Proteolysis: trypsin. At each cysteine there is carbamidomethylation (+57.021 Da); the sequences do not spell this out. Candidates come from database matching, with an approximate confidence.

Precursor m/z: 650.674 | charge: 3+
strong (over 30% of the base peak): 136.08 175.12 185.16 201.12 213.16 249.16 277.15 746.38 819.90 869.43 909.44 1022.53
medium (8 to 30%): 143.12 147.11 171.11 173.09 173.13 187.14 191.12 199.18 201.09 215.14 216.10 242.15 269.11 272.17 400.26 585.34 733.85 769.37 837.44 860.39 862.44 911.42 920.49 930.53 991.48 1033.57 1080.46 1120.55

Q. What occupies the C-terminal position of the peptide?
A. Arginine, i.e. R.

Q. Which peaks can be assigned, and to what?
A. [(175.12, "y_1 +R"), (272.17, "y_2 +P"), (400.26, "y_3 +K"), (862.44, "y_7"), (991.48, "y_8 +E"), (733.85, "y_12++"), (769.37, "y_13++ +A"), (819.90, "y_14++ +T"), (869.43, "y_15++ +V"), (213.16, "b_2 +IV"), (185.16, "a_2")]

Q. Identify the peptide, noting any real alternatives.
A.
1. IVVTATNM(ox)LETMTEKPR | 0.95
2. IVVTATNMLETM(ox)TEKPR | 0.05
Positional isomers that this scan does not fully resolve.

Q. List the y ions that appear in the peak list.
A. y1, y2, y3, y7, y8, y12, y13, y14 and y15.